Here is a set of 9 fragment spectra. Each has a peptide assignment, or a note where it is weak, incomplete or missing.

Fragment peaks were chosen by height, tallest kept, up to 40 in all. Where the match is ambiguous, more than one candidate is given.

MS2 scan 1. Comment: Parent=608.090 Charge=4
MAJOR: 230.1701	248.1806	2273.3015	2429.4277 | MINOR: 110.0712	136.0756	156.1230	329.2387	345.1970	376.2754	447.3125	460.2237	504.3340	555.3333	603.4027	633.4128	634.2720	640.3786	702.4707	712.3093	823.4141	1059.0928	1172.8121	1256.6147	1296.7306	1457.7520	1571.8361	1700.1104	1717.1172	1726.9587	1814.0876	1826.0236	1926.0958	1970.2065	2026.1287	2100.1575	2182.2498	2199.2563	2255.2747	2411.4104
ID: [TMT6plex]-GK[TMT6plex]DHVVSDFSEHGSLK[TMT6plex]
Certainty: 60%
Other candidates: anything else [40%]
Fragment assignments: 110.07 (imm(H)), 230.17 (intact tag), 376.28 (y1), 633.41 (y4), 1296.73 (b8)

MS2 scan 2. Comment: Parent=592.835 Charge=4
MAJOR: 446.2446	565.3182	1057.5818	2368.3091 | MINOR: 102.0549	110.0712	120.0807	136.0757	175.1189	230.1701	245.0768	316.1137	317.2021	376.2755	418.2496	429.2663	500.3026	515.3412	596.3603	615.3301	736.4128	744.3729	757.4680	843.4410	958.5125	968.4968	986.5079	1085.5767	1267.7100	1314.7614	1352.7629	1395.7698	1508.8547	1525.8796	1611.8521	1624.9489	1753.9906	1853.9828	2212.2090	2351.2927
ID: [TMT6plex]-AQADEVLQLREELEALRR
Certainty: 90%
Calculated monoisotopic mass: 2367.3073 Da
Matched intensity: 43%
Protein match: Periplakin (PPL, O60437)
Residues: 1005-1022
Fragment assignments: 102.05 (imm(E)), 175.12 (y1), 230.17 (intact tag), 316.11 (internal ADE), 429.27 (b2), 500.30 (b3), 515.34 (y4), 615.33 (b4), 744.37 (b5), 757.47 (y6), 843.44 (b6), 1267.71 (y10-NH3), 1395.77 (y11-NH3), 1508.85 (y12-NH3), 1525.88 (y12), 1611.85 (b12), 1624.95 (y13), 1753.99 (y14), 1853.98 (b14), 2368.31 (prec)

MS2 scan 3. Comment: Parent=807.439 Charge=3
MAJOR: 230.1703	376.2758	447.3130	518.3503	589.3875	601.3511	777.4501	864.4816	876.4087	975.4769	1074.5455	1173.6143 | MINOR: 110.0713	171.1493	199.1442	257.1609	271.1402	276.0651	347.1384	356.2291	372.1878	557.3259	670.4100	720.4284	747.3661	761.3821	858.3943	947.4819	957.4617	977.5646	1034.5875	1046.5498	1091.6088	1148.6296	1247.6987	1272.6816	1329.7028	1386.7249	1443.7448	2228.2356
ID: [Acetyl]-SNK[TMT6plex]C[Carbamidomethyl]DVVVVGGGISGMAAAK[TMT6plex]
Certainty: 99%
Calculated monoisotopic mass: 2419.2969 Da
Matched intensity: 97%
Protein match: Amine oxidase [flavin-containing] B (MAOB, P27338)
Residues: 2-21
Fragment assignments: 171.15 (internal VV-CO), 199.14 (internal VV), 230.17 (intact tag), 271.14 (internal VGGG), 276.07 (internal C[Carbamidomethyl]D), 347.14 (internal SGMA), 372.19 (b4-H2O²⁺), 376.28 (y1), 447.31 (y2), 518.35 (y3), 589.39 (y4), 601.35 (b3), 720.43 (y5), 747.37 (internal NK[TMT6plex]C[Carbamidomethyl]D), 761.38 (b4), 777.45 (y6), 858.39 (b5-H2O), 864.48 (y7), 876.41 (b5), 947.48 (a6), 957.46 (b6-H2O), 975.48 (b6), 977.56 (y8), 1034.59 (y9), 1046.55 (a7), 1074.55 (b7), 1091.61 (y10), 1148.63 (y11), 1173.61 (b8), 1247.70 (y12), 1272.68 (b9), 1329.70 (b10), 1386.72 (b11), 1443.74 (b12)

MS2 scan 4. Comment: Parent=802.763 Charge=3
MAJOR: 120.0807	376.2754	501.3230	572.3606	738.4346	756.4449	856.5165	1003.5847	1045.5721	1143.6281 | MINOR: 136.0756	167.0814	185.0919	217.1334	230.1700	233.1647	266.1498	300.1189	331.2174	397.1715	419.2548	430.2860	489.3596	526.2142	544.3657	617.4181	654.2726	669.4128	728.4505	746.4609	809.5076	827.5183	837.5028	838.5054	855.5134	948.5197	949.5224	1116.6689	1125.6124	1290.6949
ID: [TMT6plex]-YEDAYQYQNIFGPLVK[TMT6plex]
Certainty: 55%
Other candidates: anything else [45%]
Fragment assignments: 120.08 (imm(F)), 136.08 (imm(Y)), 230.17 (intact tag), 376.28 (y1)

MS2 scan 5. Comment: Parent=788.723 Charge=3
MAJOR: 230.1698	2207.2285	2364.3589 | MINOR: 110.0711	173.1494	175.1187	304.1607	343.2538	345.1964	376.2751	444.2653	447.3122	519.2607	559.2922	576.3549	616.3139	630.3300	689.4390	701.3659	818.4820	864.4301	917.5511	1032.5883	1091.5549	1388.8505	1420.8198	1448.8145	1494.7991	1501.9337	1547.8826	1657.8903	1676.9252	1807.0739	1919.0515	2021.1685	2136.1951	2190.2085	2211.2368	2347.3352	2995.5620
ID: [TMT6plex]-SSDPLGDTASNLGSAVDELMR
Certainty: 60%
Other candidates: anything else [40%]
Fragment assignments: 175.12 (y1), 230.17 (intact tag), 519.26 (b3), 616.31 (b4)

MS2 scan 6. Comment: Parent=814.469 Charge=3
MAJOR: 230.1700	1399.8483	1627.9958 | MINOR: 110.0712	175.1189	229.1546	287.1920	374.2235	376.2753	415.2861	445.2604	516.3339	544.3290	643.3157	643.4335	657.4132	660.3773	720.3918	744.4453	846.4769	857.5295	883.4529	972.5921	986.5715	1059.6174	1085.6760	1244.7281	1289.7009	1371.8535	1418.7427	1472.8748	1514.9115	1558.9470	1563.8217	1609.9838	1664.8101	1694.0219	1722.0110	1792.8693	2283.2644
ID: [TMT6plex]-TSLEVSLLEK[TMT6plex]YPC[Carbamidomethyl]SK[TMT6plex]
Certainty: 90%
Calculated monoisotopic mass: 2440.3856 Da
Matched intensity: 21%
Protein match: Proteasome assembly chaperone 1 (PSMG1, O95456)
Residues: 56-70
Fragment assignments: 230.17 (intact tag), 376.28 (y1), 660.38 (b4), 720.39 (y4), 846.48 (b6), 883.45 (y5), 1558.95 (b10), 1694.02 (a11), 1722.01 (b11)

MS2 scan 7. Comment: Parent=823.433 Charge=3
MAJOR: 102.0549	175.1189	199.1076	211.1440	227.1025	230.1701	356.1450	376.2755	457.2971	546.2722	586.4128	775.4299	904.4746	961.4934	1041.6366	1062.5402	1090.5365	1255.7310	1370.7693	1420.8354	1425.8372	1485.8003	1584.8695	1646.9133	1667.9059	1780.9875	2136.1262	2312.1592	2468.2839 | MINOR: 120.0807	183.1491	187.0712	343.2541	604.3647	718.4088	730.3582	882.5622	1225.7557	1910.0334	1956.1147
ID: [TMT6plex]-QMDTNNDGK[TMT6plex]LSLEEFIR
Certainty: 60%
Other candidates: anything else [40%]
Fragment assignments: 102.05 (imm(E)), 120.08 (imm(F)), 175.12 (y1), 230.17 (intact tag), 1420.84 (y10), 2468.28 (prec)

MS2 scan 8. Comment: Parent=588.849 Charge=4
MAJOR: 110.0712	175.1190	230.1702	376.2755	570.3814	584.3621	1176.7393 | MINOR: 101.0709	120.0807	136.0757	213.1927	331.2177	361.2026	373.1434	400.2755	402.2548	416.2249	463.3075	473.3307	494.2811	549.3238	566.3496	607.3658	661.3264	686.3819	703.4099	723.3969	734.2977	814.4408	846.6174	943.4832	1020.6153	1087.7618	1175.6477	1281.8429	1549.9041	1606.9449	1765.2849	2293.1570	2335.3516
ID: [TMT6plex]-TAFHQEQGHQLLK[TMT6plex]K[TMT6plex]
Certainty: 99%
Calculated monoisotopic mass: 2351.3682 Da
Matched intensity: 38%
Protein match: Thiopurine S-methyltransferase (TPMT, P51580)
Residues: 38-51
Fragment assignments: 101.07 (imm(Q)), 110.07 (imm(H)), 120.08 (imm(F)), 230.17 (intact tag), 331.22 (b1), 376.28 (y1), 402.25 (b2), 549.32 (b3), 686.38 (b4), 814.44 (b5), 846.62 (y3), 943.48 (b6), 1087.76 (y5), 1281.84 (y7)

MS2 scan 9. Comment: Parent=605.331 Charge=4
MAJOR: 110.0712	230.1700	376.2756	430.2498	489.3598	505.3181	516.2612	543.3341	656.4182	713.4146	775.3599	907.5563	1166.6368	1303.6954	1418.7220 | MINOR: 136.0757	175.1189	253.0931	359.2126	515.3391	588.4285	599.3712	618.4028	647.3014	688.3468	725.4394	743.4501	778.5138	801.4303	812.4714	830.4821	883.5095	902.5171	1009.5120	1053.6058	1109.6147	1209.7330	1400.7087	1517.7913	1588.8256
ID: [TMT6plex]-EALLSSAVDHGSDEVK[TMT6plex]FR
Certainty: 99%
Calculated monoisotopic mass: 2417.2956 Da
Matched intensity: 66%
Protein match: T-complex protein 1 subunit beta (CCT2, P78371)
Residues: 139-156
Fragment assignments: 110.07 (imm(H)), 175.12 (y1), 230.17 (intact tag), 253.09 (internal DH), 359.21 (b1), 430.25 (b2), 515.34 (a3), 543.33 (b3), 656.42 (b4), 725.44 (b5-H2O), 743.45 (b5), 778.51 (y4), 812.47 (b6-H2O), 830.48 (b6), 883.51 (b7-H2O), 907.56 (y5), 1109.61 (y7), 1166.64 (y8), 1303.70 (y9), 1400.71 (y10-H2O), 1418.72 (y10), 1517.79 (y11), 1588.83 (y12)

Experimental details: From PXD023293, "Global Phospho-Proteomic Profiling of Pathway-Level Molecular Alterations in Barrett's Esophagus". The analysed material came from Homo sapiens. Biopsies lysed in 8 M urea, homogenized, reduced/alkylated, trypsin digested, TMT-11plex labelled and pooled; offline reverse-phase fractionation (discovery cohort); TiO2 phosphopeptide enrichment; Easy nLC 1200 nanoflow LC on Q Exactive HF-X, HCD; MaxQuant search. enzyme=trypsin. For these measurements the instrument was Q Exactive HF-X. The software merged each recognised isotope cluster into one peak at charge 1.